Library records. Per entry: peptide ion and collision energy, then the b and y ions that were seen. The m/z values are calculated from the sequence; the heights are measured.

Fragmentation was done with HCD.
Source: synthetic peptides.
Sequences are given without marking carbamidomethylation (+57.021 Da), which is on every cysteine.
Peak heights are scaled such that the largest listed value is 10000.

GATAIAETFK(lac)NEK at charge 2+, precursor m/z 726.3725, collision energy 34
[
129.07; 415 (b2)
147.11; 2489 (y1)
230.11; 2496 (b3)
276.16; 963 (y2)
301.15; 4617 (b4)
390.20; 3494 (y3)
414.23; 803 (b5)
590.31; 2471 (y4)
737.38; 1954 (y5)
838.43; 2798 (y6)
967.47; 3340 (y7)
1038.51; 10000 (y8)
1151.59; 3167 (y9)
1222.63; 921 (y10)
]

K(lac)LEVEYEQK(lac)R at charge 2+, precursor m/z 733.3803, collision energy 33
[
175.12; 10000 (y1)
314.21; 1923 (b2)
443.25; 2583 (b3)
503.29; 703 (y3)
632.34; 460 (y4)
795.40; 1677 (y5)
924.44; 2000 (y6)
1023.51; 2335 (y7)
1152.55; 4609 (y8)
1265.64; 1760 (y9)
]

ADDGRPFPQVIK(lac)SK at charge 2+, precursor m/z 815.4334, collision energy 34
[
147.11; 4946 (y1)
187.07; 862 (b2)
234.14; 9229 (y2)
434.26; 10000 (y3)
492.73; 3354 (b9 2+)
515.22; 3035 (b5)
542.26; 4272 (b10 2+)
547.34; 4568 (y4)
646.41; 1190 (y5)
664.89; 8125 (y11 2+)
722.40; 5820 (y12 2+)
759.34; 2089 (b7)
871.52; 2327 (y7)
984.45; 4861 (b9)
1083.52; 7778 (b10)
1115.65; 2944 (y9)
1196.61; 7021 (b11)
1396.72; 4827 (b12)
]

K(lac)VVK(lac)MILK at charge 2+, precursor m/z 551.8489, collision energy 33
[
147.11; 2480 (y1)
260.20; 1427 (y2)
300.19; 3945 (b2)
373.28; 1070 (y3)
399.26; 1582 (b3)
402.26; 270 (y6 2+)
504.32; 1713 (y4)
599.38; 793 (b4)
704.44; 3181 (y5)
730.42; 802 (b5)
803.51; 10000 (y6)
843.50; 243 (b6)
902.57; 2908 (y7)
]

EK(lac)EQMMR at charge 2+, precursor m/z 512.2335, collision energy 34
[
175.12; 3430 (y1)
306.16; 2201 (y2)
330.17; 787 (b2)
437.20; 3621 (y3)
447.71; 261 (y6 2+)
459.21; 97 (b3)
565.26; 4817 (y4)
694.30; 10000 (y5)
894.42; 639 (y6)
]

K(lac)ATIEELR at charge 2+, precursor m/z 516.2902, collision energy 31
[
175.12; 2169 (y1)
272.16; 4473 (b2)
288.20; 2539 (y2)
373.21; 2642 (b3)
380.71; 92 (y6 2+)
417.25; 814 (y3)
429.23; 861 (b7 2+)
546.29; 2448 (y4)
659.37; 2671 (y5)
744.38; 240 (b6)
760.42; 10000 (y6)
831.46; 4143 (y7)
]

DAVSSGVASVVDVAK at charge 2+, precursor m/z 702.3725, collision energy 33
[
147.11; 10000 (y1)
187.07; 759 (b2)
218.15; 738 (y2)
286.14; 3718 (b3)
317.22; 784 (y3)
373.17; 1769 (b4)
460.20; 532 (b5)
517.23; 2321 (b6)
531.31; 3584 (y5)
616.29; 1917 (b7)
972.50; 728 (b11)
]

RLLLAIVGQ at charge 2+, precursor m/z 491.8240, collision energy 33
[
147.08; 5356 (y1)
204.10; 8711 (y2)
303.17; 1176 (y3)
496.36; 839 (b4)
567.40; 5312 (b5)
680.48; 10000 (b6)
779.55; 5610 (b7)
836.57; 2878 (b8)
]

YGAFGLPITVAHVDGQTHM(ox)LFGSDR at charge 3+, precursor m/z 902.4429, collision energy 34
[
175.12; 10000 (y1)
221.09; 9819 (b2)
292.13; 7173 (b3)
377.18; 943 (y3)
434.20; 2881 (y4)
496.22; 1404 (b5)
581.27; 1523 (y5)
609.30; 754 (b6)
694.35; 1687 (y6)
808.37; 971 (y14 2+)
893.42; 7227 (y16 2+)
1049.01; 858 (y19 2+)
1264.57; 1375 (y11)
1379.60; 1176 (y12)
]

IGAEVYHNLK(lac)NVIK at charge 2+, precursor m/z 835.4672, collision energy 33
[
147.11; 9683 (y1)
171.11; 6377 (b2)
242.15; 4856 (b3)
260.20; 7871 (y2)
359.27; 1201 (y3)
371.19; 5239 (b4)
470.26; 1451 (b5)
473.31; 2107 (y4)
519.31; 1897 (y8 2+)
599.32; 2627 (b10 2+)
600.84; 2286 (y9 2+)
650.37; 1998 (y10 2+)
656.34; 6021 (b11 2+)
673.42; 2734 (y5)
705.87; 1327 (b12 2+)
750.41; 2729 (y12 2+)
770.38; 2566 (b7)
778.93; 3071 (y13 2+)
786.51; 2717 (y6)
884.43; 3806 (b8)
900.55; 5850 (y7)
997.51; 2942 (b9)
1037.61; 10000 (y8)
1197.63; 3687 (b10)
1200.67; 8911 (y9)
1299.74; 1388 (y10)
1311.67; 6104 (b11)
1410.74; 5571 (b12)
1523.82; 1825 (b13)
1556.84; 1309 (y13)
]

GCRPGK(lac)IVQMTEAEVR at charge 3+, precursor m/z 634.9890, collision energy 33
[
175.12; 2181 (y1)
187.58; 201 (b3 2+)
274.19; 3044 (y2)
352.68; 215 (y6 2+)
364.68; 127 (b6 2+)
403.23; 810 (y3)
418.20; 139 (y7 2+)
474.27; 4055 (y4)
603.31; 3860 (y5)
704.36; 9541 (y6)
835.40; 10000 (y7)
843.45; 1208 (y14 2+)
864.92; 3838 (b15 2+)
963.46; 9658 (y8)
1062.52; 3071 (y9)
1175.61; 583 (y10)
]